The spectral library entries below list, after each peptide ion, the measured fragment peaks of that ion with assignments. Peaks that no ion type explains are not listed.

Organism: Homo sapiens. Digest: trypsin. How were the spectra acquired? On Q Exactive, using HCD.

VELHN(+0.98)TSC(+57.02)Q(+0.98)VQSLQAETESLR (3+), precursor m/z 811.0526
-----
133.0439, 5 Imm-C(cam)
158.0935, 5 y(1)-NH3
175.1198, 27 y(1)
198.0879, 15 int QS-H2O
201.1239, 19 a(2)
216.0986, 10 int QS
228.1354, 9 int VQ
229.1188, 15 b(2)
240.1335, 7 b(4)^2
242.1511, 9 int LQ
288.2041, 8 y(2)
290.0831, 6 int C(+57.02)Q(+0.98)
311.1735, 7 int QSL-H2O
329.1812, 8 int QSL
366.1793, 5 int LHN(+0.98)
375.2358, 25 y(3)
451.2713, 5 a(4)
458.2302, 14 y(8)-H2O^2
479.2645, 12 b(4)
504.2792, 17 y(4)
536.2255, 18 b(9)^2
585.7612, 8 b(10)^2
594.2892, 16 b(5)
605.3282, 44 y(5)
622.3171, 8 y(11)-H2O^2
684.2980, 13 b(12)-H2O^2
693.3058, 9 b(12)^2
695.3391, 11 b(6)
716.3658, 8 y(6)-H2O
734.3708, 52 y(6)
764.3560, 10 b(7)-H2O
782.3714, 14 b(7)
787.3948, 6 y(7)-H2O
805.4068, 100 y(7)
915.4535, 17 y(8)-H2O
916.4452, 29 y(8)-NH3
924.3864, 8 b(8)-H2O
933.4670, 93 y(8)
942.4022, 19 b(8)
1046.5562, 26 y(9)
1071.4457, 76 b(9)
1133.5841, 56 y(10)
1170.5150, 42 b(10)
1243.6221, 6 y(11)-H2O
1244.6158, 13 y(11)-NH3
1261.6439, 25 y(11)
1298.5693, 11 b(11)
1367.5961, 8 b(12)-H2O
1368.5874, 8 b(12)-NH3
-----
Confidence in the match: 0.98

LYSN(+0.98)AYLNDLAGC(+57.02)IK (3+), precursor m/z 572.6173
-----
129.1029, 25 y(1)-H2O
130.0869, 10 y(1)-NH3
133.0435, 8 Imm-C(cam)
136.0762, 80 Imm-Y
147.1133, 16 y(1)
201.1241, 18 int DL-CO
202.0844, 4 int ND-CO
203.0667, 7 int SN(+0.98)
207.1134, 6 int AY-CO
218.0606, 12 int GC(+57.02)
228.1355, 5 int LN
229.1190, 7 int DL
230.0777, 9 int ND
235.1069, 7 int AY
242.1880, 5 y(2)-H2O
249.1605, 39 a(2)
251.1031, 5 int YS
260.1977, 18 y(2)
274.1028, 18 int SN(+0.98)A
277.1552, 16 b(2)
289.0977, 28 int AGC(+57.02)
343.1625, 9 int LND
348.1936, 8 int AYL
350.1367, 4 int N(+0.98)AY
366.1309, 7 int YSN(+0.98)
402.1821, 4 int LAGC(+57.02)
420.2287, 10 y(3)
437.1690, 14 int YSN(+0.98)A
477.2507, 55 y(4)
522.2556, 12 a(5)
532.2395, 11 b(5)-H2O
548.2886, 100 y(5)
550.2496, 14 b(5)
661.3740, 30 y(6)
695.3035, 9 b(6)-H2O
713.3156, 12 b(6)
776.4003, 20 y(7)
873.4126, 5 y(8)-NH3
890.4432, 18 y(8)
986.5031, 5 y(9)-NH3
1003.5353, 6 y(9)
-----
Confidence in the match: 0.95

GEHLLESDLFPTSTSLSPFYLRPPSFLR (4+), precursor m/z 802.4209
-----
136.0766, 3 Imm-Y
171.1133, 21 int PT-CO
173.1290, 4 int SL-CO
175.1198, 16 y(1)
181.0979, 11 int PT-H2O
199.1083, 15 int PT
199.1811, 15 int LL-CO
201.1235, 8 int SL
217.1340, 3 int FP-CO
227.1761, 14 int LL
243.1356, 3 int LE
245.1296, 10 int FP
306.1206, 4 b(3)-H2O
324.1314, 31 b(3)
437.2146, 27 b(4)
550.3023, 19 b(5)
679.3444, 28 b(6)
688.3823, 5 y(11)-NH3^2
689.3797, 20 y(18)^3
696.8916, 27 y(11)^2
716.4155, 23 y(6)
738.3923, 5 y(19)^3
740.4114, 38 y(12)^2
766.3723, 12 b(7)
796.9548, 29 y(13)^2
831.4742, 4 y(14)-H2O^2
840.4695, 48 y(14)^2
881.4008, 30 b(8)
890.9928, 44 y(15)^2
925.4961, 5 y(16)-H2O^2
926.0089, 10 y(16)-NH3^2
934.5129, 69 y(16)^2
966.4924, 14 a(9)
976.0370, 10 y(17)-H2O^2
976.4745, 22 b(9)-H2O
985.0318, 48 y(17)^2
994.4856, 45 b(9)
1024.5570, 14 y(18)-H2O^2
1025.0444, 29 y(18)-NH3^2
1033.5625, 100 y(18)^2
1107.0801, 4 y(19)^2
1123.5430, 4 b(10)-H2O
1141.5608, 30 b(10)
-----
Confidence in the match: 0.99

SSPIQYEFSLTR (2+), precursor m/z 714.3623
-----
136.0759, 9 Imm-Y
147.0767, 6 a(2)
157.0609, 2 b(2)-H2O
157.0972, 3 int SP-CO
158.0925, 2 y(1)-NH3
167.0819, 2 int SP-H2O
173.1286, 2 int SL-CO
175.0717, 4 b(2)
175.1192, 13 y(1)
183.1142, 1 int SL-H2O
183.1494, 75 int PI-CO
185.0922, 4 int SP
187.1446, 2 int LT-CO
197.1288, 2 int LT-H2O
201.1238, 3 int SL
211.1443, 31 int PI
215.1390, 2 int LT
242.1501, 6 int IQ
254.1137, 21 b(3)-H2O
259.1395, 3 y(2)-NH3
264.1346, 3 int QY-CO
272.1247, 10 b(3)
275.1013, 3 int YE-H2O
276.1669, 7 y(2)
280.1667, 2 int SPI-H2O
292.1294, 3 int QY
293.1122, 2 int YE
298.1765, 2 int SPI
339.2027, 36 int PIQ
357.2134, 7 a(4)
367.1980, 2 b(4)-H2O
385.2081, 5 b(4)
389.2515, 5 y(3)
403.1609, 2 int QYE-H2O
421.1715, 4 int QYE
426.2330, 1 int SPIQ
476.2837, 16 y(4)
495.2601, 2 b(5)-H2O
502.2682, 4 int PIQY
522.2635, 2 y(8)^2
606.3241, 2 y(5)-NH3
618.8176, 5 y(10)-NH3^2
623.3517, 33 y(5)
627.3296, 15 y(10)^2
631.3065, 3 int PIQYE
734.3859, 3 y(6)-H2O
752.3942, 39 y(6)
897.4398, 2 y(7)-H2O
915.4571, 91 y(7)
1025.5073, 14 y(8)-H2O
1026.4941, 25 y(8)-NH3
1043.5160, 100 y(8)
1156.6018, 25 y(9)
1253.6520, 14 y(10)
-----
Confidence in the match: 0.99